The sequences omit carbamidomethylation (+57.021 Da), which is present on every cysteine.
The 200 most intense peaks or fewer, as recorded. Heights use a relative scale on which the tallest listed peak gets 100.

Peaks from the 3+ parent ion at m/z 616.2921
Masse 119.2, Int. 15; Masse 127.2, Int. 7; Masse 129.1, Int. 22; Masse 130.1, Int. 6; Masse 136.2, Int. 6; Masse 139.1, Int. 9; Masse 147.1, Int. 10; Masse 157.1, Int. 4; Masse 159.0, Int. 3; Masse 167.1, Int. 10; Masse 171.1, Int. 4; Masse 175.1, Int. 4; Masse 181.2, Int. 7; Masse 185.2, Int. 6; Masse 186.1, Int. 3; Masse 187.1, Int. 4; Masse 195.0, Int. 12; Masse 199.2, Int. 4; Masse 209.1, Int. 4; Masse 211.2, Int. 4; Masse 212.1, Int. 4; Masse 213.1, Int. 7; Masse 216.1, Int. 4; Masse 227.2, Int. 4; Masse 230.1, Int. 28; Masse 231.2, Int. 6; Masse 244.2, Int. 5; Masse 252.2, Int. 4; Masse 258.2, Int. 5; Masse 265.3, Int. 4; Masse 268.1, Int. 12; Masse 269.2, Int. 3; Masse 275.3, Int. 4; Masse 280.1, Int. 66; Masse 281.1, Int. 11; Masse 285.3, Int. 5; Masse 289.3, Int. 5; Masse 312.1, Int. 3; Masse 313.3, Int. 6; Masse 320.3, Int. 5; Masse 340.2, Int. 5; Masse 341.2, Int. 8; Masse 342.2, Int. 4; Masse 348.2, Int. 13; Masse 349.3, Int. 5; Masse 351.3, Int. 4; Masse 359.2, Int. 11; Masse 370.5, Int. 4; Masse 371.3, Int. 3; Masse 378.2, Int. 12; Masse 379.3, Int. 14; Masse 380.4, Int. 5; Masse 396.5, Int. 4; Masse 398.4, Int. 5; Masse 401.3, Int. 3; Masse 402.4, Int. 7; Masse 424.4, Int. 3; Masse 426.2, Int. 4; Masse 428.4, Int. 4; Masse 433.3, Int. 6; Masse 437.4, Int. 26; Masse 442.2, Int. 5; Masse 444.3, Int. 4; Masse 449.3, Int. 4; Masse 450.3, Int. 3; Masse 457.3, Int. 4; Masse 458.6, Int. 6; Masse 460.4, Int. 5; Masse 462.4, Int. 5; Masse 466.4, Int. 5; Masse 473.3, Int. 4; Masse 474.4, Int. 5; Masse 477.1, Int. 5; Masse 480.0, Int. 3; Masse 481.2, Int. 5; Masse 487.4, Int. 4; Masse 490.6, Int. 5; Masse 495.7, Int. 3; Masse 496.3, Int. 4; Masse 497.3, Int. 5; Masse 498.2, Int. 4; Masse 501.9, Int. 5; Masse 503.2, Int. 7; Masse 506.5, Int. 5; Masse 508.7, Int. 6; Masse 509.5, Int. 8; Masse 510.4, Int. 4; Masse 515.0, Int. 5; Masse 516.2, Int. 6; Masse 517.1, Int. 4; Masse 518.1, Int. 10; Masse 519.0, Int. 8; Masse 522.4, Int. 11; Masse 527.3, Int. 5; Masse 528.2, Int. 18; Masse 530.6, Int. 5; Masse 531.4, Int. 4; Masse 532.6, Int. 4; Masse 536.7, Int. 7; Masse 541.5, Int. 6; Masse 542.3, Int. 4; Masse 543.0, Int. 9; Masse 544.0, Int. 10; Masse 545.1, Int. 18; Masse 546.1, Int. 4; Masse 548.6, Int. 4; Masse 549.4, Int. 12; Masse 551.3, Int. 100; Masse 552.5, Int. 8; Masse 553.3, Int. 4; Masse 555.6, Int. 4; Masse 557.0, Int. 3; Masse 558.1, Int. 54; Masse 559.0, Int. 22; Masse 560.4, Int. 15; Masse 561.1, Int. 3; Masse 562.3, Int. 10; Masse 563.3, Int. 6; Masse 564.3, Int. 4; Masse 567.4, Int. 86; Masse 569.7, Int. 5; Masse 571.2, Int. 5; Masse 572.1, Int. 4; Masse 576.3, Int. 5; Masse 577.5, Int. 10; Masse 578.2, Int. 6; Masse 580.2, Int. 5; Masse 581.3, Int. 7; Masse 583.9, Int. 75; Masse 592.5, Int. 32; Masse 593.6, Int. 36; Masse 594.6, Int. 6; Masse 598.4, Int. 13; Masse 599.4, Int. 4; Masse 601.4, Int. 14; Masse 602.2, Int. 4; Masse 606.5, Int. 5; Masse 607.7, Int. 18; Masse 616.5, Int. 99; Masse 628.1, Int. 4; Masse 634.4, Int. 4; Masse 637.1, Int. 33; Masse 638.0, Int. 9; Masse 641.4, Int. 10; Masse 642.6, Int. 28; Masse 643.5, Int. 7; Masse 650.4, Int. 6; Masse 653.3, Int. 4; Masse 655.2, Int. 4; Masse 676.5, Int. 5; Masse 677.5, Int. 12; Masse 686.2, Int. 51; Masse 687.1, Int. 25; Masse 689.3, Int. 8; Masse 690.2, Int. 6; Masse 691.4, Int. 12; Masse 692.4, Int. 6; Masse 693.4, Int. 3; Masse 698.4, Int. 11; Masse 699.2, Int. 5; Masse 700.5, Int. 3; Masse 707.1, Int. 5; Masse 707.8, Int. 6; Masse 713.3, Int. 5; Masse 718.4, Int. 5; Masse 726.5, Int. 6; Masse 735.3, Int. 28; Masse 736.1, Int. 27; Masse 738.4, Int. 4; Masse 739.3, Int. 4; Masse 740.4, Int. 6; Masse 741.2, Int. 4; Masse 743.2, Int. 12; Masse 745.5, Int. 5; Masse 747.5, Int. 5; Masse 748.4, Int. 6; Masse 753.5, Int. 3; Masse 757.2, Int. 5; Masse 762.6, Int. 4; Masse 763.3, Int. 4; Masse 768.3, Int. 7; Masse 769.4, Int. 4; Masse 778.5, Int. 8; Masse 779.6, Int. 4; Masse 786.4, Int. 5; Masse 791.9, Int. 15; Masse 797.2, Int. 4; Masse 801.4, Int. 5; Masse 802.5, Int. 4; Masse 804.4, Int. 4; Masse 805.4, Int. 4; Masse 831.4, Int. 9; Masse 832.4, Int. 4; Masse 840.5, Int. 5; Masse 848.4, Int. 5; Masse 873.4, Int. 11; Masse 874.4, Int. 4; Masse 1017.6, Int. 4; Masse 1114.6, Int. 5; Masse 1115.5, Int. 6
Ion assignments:
ion	m/z
y1-H2O	129.1
y1	147.1
b2-H3PO4	167.1
y2	275.3
b3-H3PO4	280.1
y3-NH3	359.2
b3	378.2
b4-H3PO4	379.3
b4-H3PO4 isotope	380.4
y4	433.3
y8-H3PO4 2+	437.4
b9 2+	522.4
y5	562.3
prec-H3PO4 3+	583.9
y11-H3PO4 2+ or y10 2+	593.6
y12-H3PO4 2+	637.1
y11 2+	642.6
y12 2+	686.2
y6	691.4
y6 isotope	692.4
y13 2+	735.3
y14-H3PO4 2+	743.2
b7	748.4
y14 2+	791.9
y7	804.4
y8-H3PO4	873.4
y8-H3PO4 isotope	874.4
Ranked matches:
1) S[Phospho]PLVSPSKS[Phospho]LEEGTKK (high)
Modified residues: phosphorylation on S1 and phosphorylation on S9
Elemental formula: C73H129N19O32P2
Calculated monoisotopic mass: 1845.8526 Da
Precursor error: +1.0 ppm
Cleavages seen: 11 of 15
Measured neutral mass: 1845.854 Da
Residues the ladder does not order: S1-P2, P6-S7, K8-S9, G13-T14

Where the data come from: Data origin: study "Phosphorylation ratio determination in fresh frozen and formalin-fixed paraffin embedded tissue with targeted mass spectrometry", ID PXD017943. The sample originates from Homo sapiens. MS/MS acquired on Orbitrap Fusion Lumos. Fragments were measured at unit resolution, so match them within 0.5 m/z.